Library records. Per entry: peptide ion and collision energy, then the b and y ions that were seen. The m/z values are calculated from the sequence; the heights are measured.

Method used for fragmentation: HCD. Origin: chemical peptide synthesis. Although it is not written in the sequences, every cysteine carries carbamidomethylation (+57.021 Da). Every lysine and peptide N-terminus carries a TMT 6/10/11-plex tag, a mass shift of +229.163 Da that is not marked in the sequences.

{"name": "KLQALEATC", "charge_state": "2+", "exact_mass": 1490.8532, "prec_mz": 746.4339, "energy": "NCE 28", "peak_list": {"179.048": [36, "y1"], "280.096": [41, "y2"], "351.133": [9, "y3"], "450.308": [20, "b4^2+"], "480.176": [4, "y4"], "506.850": [35, "b5^2+"], "571.371": [100, "b6^2+"], "587.428": [7, "b1"], "593.260": [2, "y5"], "606.889": [100, "b7^2+"], "657.413": [94, "b8^2+"], "664.297": [1, "y6"], "700.512": [4, "b2"], "828.571": [5, "b3"], "899.608": [5, "b4"], "1012.692": [6, "b5"], "1141.734": [9, "b6"], "1212.772": [8, "b7"], "1313.819": [2, "b8"]}}

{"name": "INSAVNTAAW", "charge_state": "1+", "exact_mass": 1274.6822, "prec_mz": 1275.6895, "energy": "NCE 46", "peak_list": {"205.097": [5, "y1"], "276.134": [2, "y2"], "343.254": [82, "b1"], "457.297": [100, "b2"], "544.329": [80, "b3"], "615.366": [34, "b4"], "714.435": [8, "b5"], "828.478": [5, "b6"]}}

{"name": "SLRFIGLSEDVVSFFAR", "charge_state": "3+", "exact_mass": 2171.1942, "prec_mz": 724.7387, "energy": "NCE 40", "peak_list": {"175.119": [34, "y1"], "246.156": [5, "y2"], "293.697": [15, "b3^2+"], "317.202": [3, "b1"], "367.232": [4, "b4^2+"], "393.224": [5, "y3"], "423.774": [2, "b5^2+"], "430.286": [6, "b2"], "452.284": [6, "b6^2+"], "508.826": [5, "b7^2+"], "540.293": [7, "y4"], "552.342": [7, "b8^2+"], "586.387": [1, "b3"], "616.864": [9, "b9^2+"], "627.325": [24, "y5"], "674.377": [100, "b10^2+"], "723.911": [27, "b11^2+"], "726.393": [22, "y6"], "773.446": [11, "b12^2+"], "816.962": [8, "b13^2+"], "825.462": [30, "y7"], "890.496": [2, "b14^2+"], "903.561": [3, "b6"], "928.507": [1, "y16^2+"], "940.489": [15, "y8"], "999.549": [5, "b16^2+"], "1016.645": [2, "b7"], "1069.531": [7, "y9"], "1103.677": [1, "b8"], "1156.563": [18, "y10"], "1232.720": [1, "b9"], "1269.647": [4, "y11"], "1326.669": [10, "y12"], "1347.747": [11, "b10"], "1439.753": [4, "y13"], "1446.815": [2, "b11"], "1586.821": [3, "y14"]}}

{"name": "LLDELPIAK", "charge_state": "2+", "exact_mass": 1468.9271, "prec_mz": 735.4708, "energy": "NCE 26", "peak_list": {"343.254": [31, "b1"], "376.276": [22, "y1"], "447.313": [16, "y2"], "456.338": [21, "b2"], "571.365": [76, "b3"], "657.450": [100, "y4"], "700.408": [35, "b4"], "770.534": [24, "y5"], "813.492": [78, "b5"], "899.576": [61, "y6"], "1014.603": [22, "y7"], "1023.629": [9, "b7"], "1094.666": [12, "b8"], "1127.687": [22, "y8"]}}

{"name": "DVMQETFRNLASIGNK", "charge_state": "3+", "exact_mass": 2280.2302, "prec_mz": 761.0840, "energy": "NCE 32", "peak_list": {"345.197": [56, "b1"], "376.276": [59, "y1"], "444.266": [26, "b2"], "490.319": [14, "y2"], "547.340": [77, "y3"], "575.306": [21, "b3"], "601.364": [7, "y9^2+"], "618.816": [36, "b8^2+"], "660.424": [23, "y4"], "674.899": [11, "y10^2+"], "675.837": [21, "b9^2+"], "703.365": [18, "b4"], "725.422": [100, "y11^2+"], "732.379": [23, "b10^2+"], "747.456": [58, "y5"], "767.898": [27, "b11^2+"], "789.944": [17, "y12^2+"], "811.414": [23, "b12^2+"], "818.493": [40, "y6"], "832.407": [45, "b5"], "853.973": [27, "y13^2+"], "867.956": [21, "b13^2+"], "896.467": [10, "b14^2+"], "919.493": [42, "y14^2+"], "931.577": [14, "y7"], "933.455": [15, "b6"], "953.488": [19, "b15^2+"], "969.027": [56, "y15^2+"], "1045.620": [25, "y8"], "1080.523": [9, "b7"]}}

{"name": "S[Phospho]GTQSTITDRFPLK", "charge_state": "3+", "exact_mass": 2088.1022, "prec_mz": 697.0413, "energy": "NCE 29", "peak_list": {"293.710": [9, "y3^2+"], "367.244": [4, "y4^2+"], "376.276": [24, "y1"], "397.169": [24, "b1"], "445.295": [100, "y5^2+"], "454.190": [1, "b2"], "489.360": [7, "y2"], "502.808": [4, "y6^2+"], "553.332": [8, "y7^2+"], "555.238": [2, "b3"], "586.413": [40, "y3"], "609.874": [6, "y8^2+"], "660.398": [9, "y9^2+"], "678.822": [14, "b10^2+"], "683.296": [3, "b4"], "703.914": [14, "y10^2+"], "733.481": [18, "y4"], "752.356": [9, "b11^2+"], "767.943": [7, "y11^2+"], "818.467": [3, "y12^2+"], "846.978": [25, "y13^2+"], "1200.535": [6, "b9"]}}